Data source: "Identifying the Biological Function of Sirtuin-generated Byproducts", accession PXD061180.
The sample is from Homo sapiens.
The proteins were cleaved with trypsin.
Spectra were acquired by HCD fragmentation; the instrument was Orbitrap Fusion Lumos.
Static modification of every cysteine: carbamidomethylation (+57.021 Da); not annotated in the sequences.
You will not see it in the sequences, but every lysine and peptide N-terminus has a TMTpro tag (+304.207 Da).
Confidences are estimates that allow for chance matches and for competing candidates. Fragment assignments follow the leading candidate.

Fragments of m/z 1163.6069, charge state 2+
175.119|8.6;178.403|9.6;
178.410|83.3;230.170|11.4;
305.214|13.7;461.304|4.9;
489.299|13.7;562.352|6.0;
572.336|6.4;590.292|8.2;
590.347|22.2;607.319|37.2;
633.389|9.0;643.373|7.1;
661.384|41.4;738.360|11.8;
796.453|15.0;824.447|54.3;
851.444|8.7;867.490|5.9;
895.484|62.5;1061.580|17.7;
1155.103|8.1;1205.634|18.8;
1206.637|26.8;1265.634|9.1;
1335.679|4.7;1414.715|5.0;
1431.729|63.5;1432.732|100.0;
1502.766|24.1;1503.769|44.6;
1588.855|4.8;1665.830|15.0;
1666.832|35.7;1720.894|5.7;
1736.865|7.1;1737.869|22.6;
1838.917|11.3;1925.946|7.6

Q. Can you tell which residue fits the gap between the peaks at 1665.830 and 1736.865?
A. The match is alanine (A): gap 71.035, residue mass 71.037.

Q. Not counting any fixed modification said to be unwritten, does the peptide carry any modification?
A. No, there is none to report.

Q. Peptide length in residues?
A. Length: 19 residues.

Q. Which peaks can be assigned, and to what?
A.
175.119 y_1 +R
607.319 y_5
738.360 y_6 +M
851.444 y_7 +L
1061.580 y_9 +PI
1205.634 y_11 +GS
1431.729 y_13 +PE
1502.766 y_14 +A
1665.830 y_15 +Y
1736.865 y_16 +A
489.299 b_2 +PS
590.347 b_3 +T
661.384 b_4 +A
824.447 b_5 +Y
895.484 b_6 +A
1265.634 b_10
1588.855 b_13 +PIL
590.292 y_5-NH3
1414.715 y_13-NH3
572.336 b_3-H2O
643.373 b_4-H2O
461.304 a_2
562.352 a_3
633.389 a_4
796.453 a_5
867.490 a_6
1155.103 prec-NH3++
305.214 tag ion
1206.637 y_11 M+1
1432.732 y_13 M+1

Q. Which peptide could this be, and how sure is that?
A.
#1 PSTAYAPEGSPILMPAYTR 99%